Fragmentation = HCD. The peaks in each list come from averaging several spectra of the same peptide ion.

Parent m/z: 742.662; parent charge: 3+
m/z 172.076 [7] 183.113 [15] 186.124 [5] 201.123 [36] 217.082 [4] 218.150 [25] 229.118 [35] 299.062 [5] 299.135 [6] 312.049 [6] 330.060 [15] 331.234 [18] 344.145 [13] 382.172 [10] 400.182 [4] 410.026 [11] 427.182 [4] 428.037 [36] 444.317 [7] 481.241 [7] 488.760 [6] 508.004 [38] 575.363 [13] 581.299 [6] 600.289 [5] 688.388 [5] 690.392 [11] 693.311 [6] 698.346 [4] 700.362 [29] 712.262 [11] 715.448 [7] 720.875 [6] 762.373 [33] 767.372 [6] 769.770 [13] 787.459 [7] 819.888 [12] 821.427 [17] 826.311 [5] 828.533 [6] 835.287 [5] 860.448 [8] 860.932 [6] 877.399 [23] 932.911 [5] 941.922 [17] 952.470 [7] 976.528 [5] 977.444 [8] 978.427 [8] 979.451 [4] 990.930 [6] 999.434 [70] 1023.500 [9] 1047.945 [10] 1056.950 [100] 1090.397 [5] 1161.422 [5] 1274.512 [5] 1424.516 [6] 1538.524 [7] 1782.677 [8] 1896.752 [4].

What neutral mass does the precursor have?
The expression (m/z − 1.00728) × 3 evaluates to 2224.964 Da.

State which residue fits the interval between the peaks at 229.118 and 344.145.
Taking the difference yields 115.027, in agreement with aspartate (D), residue mass 115.027.

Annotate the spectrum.
- y2 +AK, 218.150
- y3 +L, 331.234
- y4 +L, 444.317
- y5 +M, 575.363
- y6 +D, 690.392
- y7 +M, 821.427
- y8 +M, 952.470
- y9 +A, 1023.500
- y12(2+) +RTD, 698.346
- y13(2+) +Q, 762.373
- y14(2+) +D, 819.888
- y15(2+) +D, 877.399
- y16(2+) +E, 941.922
- y17(2+) +D, 999.434
- y18(2+) +D, 1056.950
- b2 +ID, 229.118
- b3 +D, 344.145
- b11, 1274.512
- b14(2+) +MMD, 826.311
- b15 +M, 1782.677
- y16-18(2+), 932.911
- y17-17(2+), 990.930
- y18-18(2+), 1047.945
- a2, 201.123
- internal-TD, 217.082

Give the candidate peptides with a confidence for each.
IDDEDDQRTDAMMDMLLAK
Estimated probability: 99%
Other contenders: n/a

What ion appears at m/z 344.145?
You are looking at b3 at m/z 344.145, which corresponds to the first 3 residues (IDD), charge 1+.

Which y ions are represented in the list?
y2, y3, y4, y5, y6, y7, y8, y9, y12, y13, y14, y15, y16, y17 and y18.

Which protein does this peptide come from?
DNA topoisomerase 4 subunit B (parE, P20083), residues 591 to 609.

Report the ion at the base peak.
m/z: 1056.950 | Ion: y18(2+) | Description: the last 18 residues (DDEDDQRTDAMMDMLLAK), charge 2+